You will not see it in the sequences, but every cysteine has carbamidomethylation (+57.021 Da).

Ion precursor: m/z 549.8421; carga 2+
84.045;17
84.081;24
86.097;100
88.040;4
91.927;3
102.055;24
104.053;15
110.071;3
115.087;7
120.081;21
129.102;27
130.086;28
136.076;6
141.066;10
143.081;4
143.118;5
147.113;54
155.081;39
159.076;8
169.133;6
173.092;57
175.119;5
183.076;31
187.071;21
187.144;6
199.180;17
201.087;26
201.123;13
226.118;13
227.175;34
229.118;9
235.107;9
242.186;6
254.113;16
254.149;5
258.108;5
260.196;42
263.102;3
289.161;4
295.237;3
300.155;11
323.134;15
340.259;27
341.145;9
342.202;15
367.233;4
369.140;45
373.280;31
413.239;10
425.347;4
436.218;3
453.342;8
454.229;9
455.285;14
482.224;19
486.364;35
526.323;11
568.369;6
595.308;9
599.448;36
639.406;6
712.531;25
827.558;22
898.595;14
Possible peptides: {"EAADLLLLLK": "99%"}
Modifications: none
Calculated mass: 1097.6696 Da
Precursor mass error: +0.0 ppm
Explained intensity: 80%
Protein's organism: Acetivibrio thermocellus
Observed mass: 1097.670 Da
Fragment assignments:
84.045: E-18 immonium
84.081: K-17 immonium
86.097: L/I immonium
88.040: D immonium
102.055: a1
115.087: int. AA-28
129.102: y1-18
130.086: y1-17
143.081: int. AA
147.113: y1
159.076: int. AD-28
173.092: a2
183.076: b2-18
187.071: int. AD
199.180: int. LL-28
201.087: b2
201.123: int. DL-28
227.175: int. LL
229.118: int. DL
242.186: y2-18
254.113: b3-18
258.108: int. AAD
260.196: y2
300.155: int. ADL
340.259: int. LLL
342.202: int. DLL
369.140: b4-18
373.280: y3
413.239: int. ADLL
453.342: int. LLLL
455.285: int. DLLL
482.224: b5-18
486.364: y4
595.308: b6-18
599.448: y5
712.531: y6
827.558: y7
898.595: y8

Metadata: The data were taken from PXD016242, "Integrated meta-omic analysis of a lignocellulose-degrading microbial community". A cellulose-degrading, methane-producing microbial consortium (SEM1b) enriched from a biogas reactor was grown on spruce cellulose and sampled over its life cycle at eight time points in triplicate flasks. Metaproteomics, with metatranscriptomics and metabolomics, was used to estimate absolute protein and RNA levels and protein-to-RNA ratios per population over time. Sample conditions: organism: SEM1b microbial consortium (Ruminiclostridium thermocellum, Coprothermobacter proteolyticus, Methanothermobacter thermautotrophicus and others); material: cells from culture; medium: spruce cellulose medium; time: 18 h. Digestion of the proteins employed trypsin. Peptides were fragmented with HCD and the spectra were recorded on Q Exactive.